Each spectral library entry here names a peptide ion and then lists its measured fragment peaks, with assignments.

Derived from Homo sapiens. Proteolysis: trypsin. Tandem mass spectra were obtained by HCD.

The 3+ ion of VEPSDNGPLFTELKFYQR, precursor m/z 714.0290
[
116.130 1.85
116.943 2.39
120.080 5.39 "F immonium"
126.531 1.97
129.102 11.99
136.076 4.22 "Y immonium"
146.416 2.05
153.844 1.81
157.097 4.21 "PS-CO internal"
175.118 4.65 "y1"
185.092 3.94 "PS internal"
189.760 2.72
201.124 31.93 "a2"
211.145 2.53 "PL internal"
229.118 23.68 "b2"
300.118 5.09 "PSD internal"
373.206 3.16
385.118 2.91
454.150 3.13
466.238 4.89 "y3"
521.140 3.25
613.304 29.37 "y4"
616.325 4.17 "y9++"
631.988 10.84
632.644 4.53
637.991 100.00 "y16+++"
681.325 3.89
721.395 6.61 "y11++"
741.401 17.37 "y5"
749.907 18.57 "y12++"
784.883 4.21
797.038 4.45
798.407 6.60 "y13-NH3++"
806.927 6.84 "y13++"
807.430 13.06 "y13++ iso1"
854.482 5.93 "y6"
864.437 18.52 "y14++"
907.953 35.28 "y15++"
947.485 5.32 "y16-H2O++"
948.470 5.21
956.483 32.30 "y16++"
956.983 46.85 "y16++ iso1"
983.545 8.06
1084.585 20.76 "y8"
1133.774 3.64
1231.642 5.57 "y9"
]
Probability: 0.99

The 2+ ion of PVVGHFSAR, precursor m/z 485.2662
[
110.071 14.05 "H immonium"
116.070 2.06
120.081 17.07 "F immonium"
124.435 1.48
129.102 44.75
130.086 12.85
136.068 1.99
136.076 33.42
140.138 1.95
147.112 6.95
150.400 2.05
157.109 2.43 "y1-H2O"
158.092 2.65 "y1-NH3"
159.075 2.87 "SA internal"
169.133 79.10 "a2"
169.147 5.40
175.119 38.60 "y1"
197.128 63.82 "b2"
201.089 2.91
207.112 15.53 "FS-CO internal"
213.991 2.68
215.139 14.01
216.135 2.80
226.118 3.04
235.107 4.84 "FS internal"
243.132 3.23
255.018 3.79
257.062 3.20
258.144 4.33
260.197 3.27
296.198 4.44 "b3"
309.162 13.93 "y5++"
329.215 3.34
333.188 5.62 "y3"
337.673 7.03 "y6++"
347.192 5.62
386.972 22.61
387.206 25.63 "y7++"
403.973 14.43
405.952 10.93
411.238 3.04
436.741 11.76 "y8++"
445.000 25.34
457.061 3.55
477.732 15.78
480.254 19.84 "y4"
488.758 3.91
496.002 3.85
496.997 4.27
545.298 13.77
590.294 3.59
609.819 19.07
617.312 15.65 "y5"
637.331 3.62
645.338 18.68
658.313 5.37
674.335 69.97 "y6"
773.404 100.00 "y7"
796.286 4.24
872.470 22.03 "y8"
]
Probability: 0.99

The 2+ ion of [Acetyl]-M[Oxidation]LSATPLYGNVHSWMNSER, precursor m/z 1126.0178
[
175.119 3.34 "y1"
183.150 4.06 "PL-CO internal"
190.054 54.42 "b1"
211.145 4.55 "PL internal"
260.125 4.47 "SAT internal"
303.138 28.27 "b2"
308.162 6.97
326.171 3.98 "b3-CH4SO"
355.198 5.66
362.175 3.26 "a3"
369.175 3.28
372.159 18.69 "b3-H2O"
373.209 11.79 "LSAT internal"
374.208 3.75 "PLY internal"
379.199 15.32
390.171 23.75 "b3"
397.210 3.74 "b4-CH4SO"
431.230 4.07 "PLYG internal"
443.197 42.81 "b4-H2O"
461.209 4.98 "b4"
478.253 4.98
498.259 12.78 "b5-CH4SO"
505.239 11.99 "y4"
544.245 5.30 "b5-H2O"
545.266 3.41
559.278 5.98
562.256 18.98 "b5"
593.548 3.75
636.278 14.23 "y5"
641.293 3.39 "b6-H2O"
655.827 12.48
671.353 3.34
740.321 4.98 "y12++"
754.375 3.51 "b7-H2O"
822.358 15.99 "y6"
836.879 4.74 "y14-NH3++"
837.392 4.32
845.395 50.67 "y14++"
895.917 15.09 "y15++"
897.433 4.50
909.392 28.37 "y7"
931.445 5.72 "y16++"
1031.999 6.70
1046.453 30.72 "y8"
1053.550 3.73
1085.022 4.15
1085.511 12.22
1094.024 22.81 "p-CH4SO++"
1094.531 34.25 "p-CH4SO++ iso1"
1116.526 4.45
1117.515 20.94 "p-NH3++"
1259.565 13.46 "y10"
1316.588 39.38 "y11"
1342.658 5.74 "b12"
1453.785 11.11
1479.664 20.67 "y12"
1480.644 21.81
1532.537 3.97
1672.793 12.93
1689.789 100.00 "y14"
1790.836 13.05 "y15"
1791.842 16.42 "y15 iso1"
1862.842 6.79
1994.529 4.05
]
Probability: 0.99